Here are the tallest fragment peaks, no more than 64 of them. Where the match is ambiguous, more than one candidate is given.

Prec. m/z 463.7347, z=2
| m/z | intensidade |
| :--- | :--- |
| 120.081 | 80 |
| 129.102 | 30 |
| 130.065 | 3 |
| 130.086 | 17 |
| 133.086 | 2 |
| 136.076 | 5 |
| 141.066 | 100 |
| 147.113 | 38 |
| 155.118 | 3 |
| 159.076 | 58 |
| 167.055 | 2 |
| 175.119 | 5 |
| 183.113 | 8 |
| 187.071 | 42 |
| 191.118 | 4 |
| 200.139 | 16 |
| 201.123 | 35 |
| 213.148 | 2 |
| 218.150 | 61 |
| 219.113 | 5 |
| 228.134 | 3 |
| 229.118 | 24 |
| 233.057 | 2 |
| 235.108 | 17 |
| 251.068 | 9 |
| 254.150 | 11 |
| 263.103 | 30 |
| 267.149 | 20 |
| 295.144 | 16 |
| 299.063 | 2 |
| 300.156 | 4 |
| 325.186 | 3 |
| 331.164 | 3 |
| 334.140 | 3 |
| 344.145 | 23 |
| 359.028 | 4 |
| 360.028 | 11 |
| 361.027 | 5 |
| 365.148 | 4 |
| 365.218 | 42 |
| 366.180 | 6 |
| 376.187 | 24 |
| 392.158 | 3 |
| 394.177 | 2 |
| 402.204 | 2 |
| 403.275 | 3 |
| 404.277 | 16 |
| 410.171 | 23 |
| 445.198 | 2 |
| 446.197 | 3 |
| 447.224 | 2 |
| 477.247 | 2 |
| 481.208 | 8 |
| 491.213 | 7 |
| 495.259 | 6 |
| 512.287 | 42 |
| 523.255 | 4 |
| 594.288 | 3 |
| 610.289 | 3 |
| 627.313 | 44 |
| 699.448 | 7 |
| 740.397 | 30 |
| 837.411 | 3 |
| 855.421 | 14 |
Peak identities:
m/z 147.113: y1 +K
m/z 218.150: y2 +A
m/z 365.218: y3 +F
m/z 512.287: y4 +F
m/z 627.313: y5 +D
m/z 740.397: y6 +L
m/z 855.421: y7 +D
m/z 187.071: b2 +AD
m/z 300.156: b3 +L
m/z 129.102: y1-H2O
m/z 130.086: y1-NH3
m/z 200.139: y2-H2O
m/z 201.123: y2-NH3
m/z 495.259: y4-NH3
m/z 610.289: y5-NH3
m/z 837.411: y7-H2O
m/z 159.076: a2
m/z 191.118: FA-CO internal
m/z 219.113: FA internal
m/z 229.118: DL internal
m/z 235.108: DF-CO internal
m/z 263.103: DF internal
m/z 267.149: FF-CO internal
m/z 295.144: FF internal
m/z 344.145: DLD internal
m/z 366.180: FFA internal
m/z 376.187: LDF internal
m/z 410.171: DFF internal
m/z 481.208: DFFA internal
m/z 491.213: DLDF internal
m/z 523.255: LDFF internal
m/z 120.081: F immonium
Proposed peptide: ADLDFFAK
Reliability: 99%
Could also be: none found
Chemical formula: C44H63N9O13 | Error: +0.3 ppm | Matched intensity: 77% | Source protein: asparagine--tRNA ligase (PTSG_08758, F2UKL7) | Position in protein: 410-417 | Taxon: Salpingoeca rosetta | Measured neutral mass: 925.455 Da | Order taken from the database: none

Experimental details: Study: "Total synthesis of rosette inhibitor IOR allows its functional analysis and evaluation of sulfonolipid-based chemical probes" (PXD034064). Proteins were digested with trypsin.